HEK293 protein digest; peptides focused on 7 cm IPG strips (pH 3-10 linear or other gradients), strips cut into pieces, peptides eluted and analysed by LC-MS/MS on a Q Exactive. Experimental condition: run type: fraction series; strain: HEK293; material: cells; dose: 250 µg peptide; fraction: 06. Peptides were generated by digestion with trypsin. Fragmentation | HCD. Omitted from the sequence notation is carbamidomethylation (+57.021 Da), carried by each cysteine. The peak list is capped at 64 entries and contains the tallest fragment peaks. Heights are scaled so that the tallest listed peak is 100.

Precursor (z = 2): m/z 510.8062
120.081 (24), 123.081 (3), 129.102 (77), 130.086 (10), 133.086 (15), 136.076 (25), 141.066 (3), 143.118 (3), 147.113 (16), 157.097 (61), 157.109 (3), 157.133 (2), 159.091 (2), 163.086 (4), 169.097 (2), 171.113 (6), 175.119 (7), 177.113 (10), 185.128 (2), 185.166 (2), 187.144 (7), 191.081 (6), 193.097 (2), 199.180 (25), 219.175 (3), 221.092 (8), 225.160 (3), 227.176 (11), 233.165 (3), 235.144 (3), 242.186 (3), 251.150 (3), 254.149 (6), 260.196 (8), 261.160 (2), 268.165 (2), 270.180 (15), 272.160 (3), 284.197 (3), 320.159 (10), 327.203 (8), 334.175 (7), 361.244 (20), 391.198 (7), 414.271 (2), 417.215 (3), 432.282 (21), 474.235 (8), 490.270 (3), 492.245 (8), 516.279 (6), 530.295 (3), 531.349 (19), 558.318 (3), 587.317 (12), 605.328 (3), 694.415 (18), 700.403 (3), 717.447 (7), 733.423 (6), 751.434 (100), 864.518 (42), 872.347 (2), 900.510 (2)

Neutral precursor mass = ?
It comes to 1019.598 Da, via (m/z − 1.00728) × 2.

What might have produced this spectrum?
(carb)-LLGYVATLK
Assignment confidence: very high, 99%

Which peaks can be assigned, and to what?
129.102 = a1, 130.086 = y1-NH3, 136.076 = immonium Y, 143.118 = int. LG-CO, 147.113 = y1, 157.097 = b1, 171.113 = int. LG, 193.097 = int. GY-CO, 221.092 = int. GY, 242.186 = a2, 254.149 = int. VAT-H2O, 260.196 = y2, 270.180 = b2, 272.160 = int. VAT, 320.159 = int. GYV, 327.203 = b3, 334.175 = int. LGY, 361.244 = y3, 391.198 = int. GYVA, 414.271 = y4-H2O, 432.282 = y4, 490.270 = b4, 531.349 = y5, 694.415 = y6, 733.423 = y7-H2O, 751.434 = y7, 864.518 = y8

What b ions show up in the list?
b1, b2, b3 and b4.

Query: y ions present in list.
y1, y2, y3, y4, y5, y6, y7 and y8.